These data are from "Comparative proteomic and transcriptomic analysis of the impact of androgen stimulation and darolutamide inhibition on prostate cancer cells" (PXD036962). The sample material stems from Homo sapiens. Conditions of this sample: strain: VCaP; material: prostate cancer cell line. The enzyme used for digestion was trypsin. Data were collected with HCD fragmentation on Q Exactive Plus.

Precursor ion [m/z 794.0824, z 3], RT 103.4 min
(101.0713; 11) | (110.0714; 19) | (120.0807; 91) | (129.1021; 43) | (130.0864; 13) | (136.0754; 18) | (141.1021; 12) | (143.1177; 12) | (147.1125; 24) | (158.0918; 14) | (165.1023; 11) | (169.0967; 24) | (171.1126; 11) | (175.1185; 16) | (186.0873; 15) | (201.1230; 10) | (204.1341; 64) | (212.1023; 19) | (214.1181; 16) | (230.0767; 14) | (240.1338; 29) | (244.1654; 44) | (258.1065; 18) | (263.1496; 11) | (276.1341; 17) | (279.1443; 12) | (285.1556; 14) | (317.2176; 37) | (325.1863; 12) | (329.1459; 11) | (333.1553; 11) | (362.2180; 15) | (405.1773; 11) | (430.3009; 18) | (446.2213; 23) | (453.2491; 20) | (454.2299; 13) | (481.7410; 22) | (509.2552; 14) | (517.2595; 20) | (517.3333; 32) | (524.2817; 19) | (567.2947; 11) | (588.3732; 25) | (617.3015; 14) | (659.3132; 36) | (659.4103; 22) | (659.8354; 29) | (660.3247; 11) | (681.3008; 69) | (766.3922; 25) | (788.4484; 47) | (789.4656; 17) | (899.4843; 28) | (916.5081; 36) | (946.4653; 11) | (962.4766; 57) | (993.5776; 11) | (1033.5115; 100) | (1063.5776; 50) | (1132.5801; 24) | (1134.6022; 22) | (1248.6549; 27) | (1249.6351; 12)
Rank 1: [Formyl]-HLVMGDIPAAVNAFQEAASLLGK
Chance of being right: 70%
Neutral mass: 2379.225 Da
Ions assigned: 147.1125 is y(1); 204.1341 is y(2); 317.2176 is y(3); 430.3009 is y(4); 517.3333 is y(5); 588.3732 is y(6); 659.4103 is y(7); 788.4484 is y(8); 916.5081 is y(9); 1063.5776 is y(10); 1248.6549 is y(12); 279.1443 is b(2); 509.2552 is b(4); 681.3008 is b(6); 446.2213 is b(8)^2; 962.4766 is b(9); 481.7410 is b(9)^2; 1033.5115 is b(10); 517.2595 is b(10)^2; 1132.5801 is b(11); 129.1021 is y(1)-H2O; 130.0864 is y(1)-NH3; 899.4843 is y(9)-NH3; 141.1021 is int PA-CO; 143.1177 is int AV-CO; 158.0918 is int NA-CO; 169.0967 is int PA; 171.1126 is int AV; 186.0873 is int NA; 201.1230 is int SL; 214.1181 is int VN; 240.1338 is int PAA; 258.1065 is int QE; 276.1341 is int FQ; 285.1556 is int AVN; 329.1459 is int QEA; 333.1553 is int NAF; 405.1773 is int FQE; 524.2817 is int PAAVNA; 101.0713 is imm. Q; 110.0714 is imm. H; 120.0807 is imm. F